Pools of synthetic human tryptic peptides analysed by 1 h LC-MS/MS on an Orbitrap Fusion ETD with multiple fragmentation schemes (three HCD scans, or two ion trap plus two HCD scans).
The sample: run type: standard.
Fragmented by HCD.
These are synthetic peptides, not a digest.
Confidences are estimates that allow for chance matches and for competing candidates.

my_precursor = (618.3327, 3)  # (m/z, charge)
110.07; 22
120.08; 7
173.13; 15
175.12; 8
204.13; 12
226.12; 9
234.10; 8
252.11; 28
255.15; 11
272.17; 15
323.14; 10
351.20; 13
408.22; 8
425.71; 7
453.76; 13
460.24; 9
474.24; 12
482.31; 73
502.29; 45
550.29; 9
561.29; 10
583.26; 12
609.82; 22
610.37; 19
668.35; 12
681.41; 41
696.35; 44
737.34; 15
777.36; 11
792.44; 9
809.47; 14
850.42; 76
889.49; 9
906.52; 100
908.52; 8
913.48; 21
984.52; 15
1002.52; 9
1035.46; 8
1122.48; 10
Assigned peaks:
| m/z | ion |
|---|---|
| 175.12 | y1 |
| 272.17 | y2 |
| 482.31 | y4 |
| 610.37 | y5 |
| 681.41 | y6 |
| 809.47 | y7 |
| 906.52 | y8 |
| 453.76 | y8^2 |
| 502.29 | y9^2 |
| 696.35 | b6 |
| 850.42 | b8 |
| 425.71 | b8^2 |
| 474.24 | b9^2 |
| 255.15 | y2-NH3 |
| 792.44 | y7-NH3 |
| 889.49 | y8-NH3 |
| 668.35 | a6 |
| 226.12 | int(PQ) |
| 583.26 | int(PQHGY) |
| 110.07 | immonium H |
Best candidate: LPQHGYPGPPQAQPLPR - 0.99
Mods: none
Monoisotopic mass: 1851.9744 Da
Mass error: +1.0 ppm
Measured neutral mass: 1851.976 Da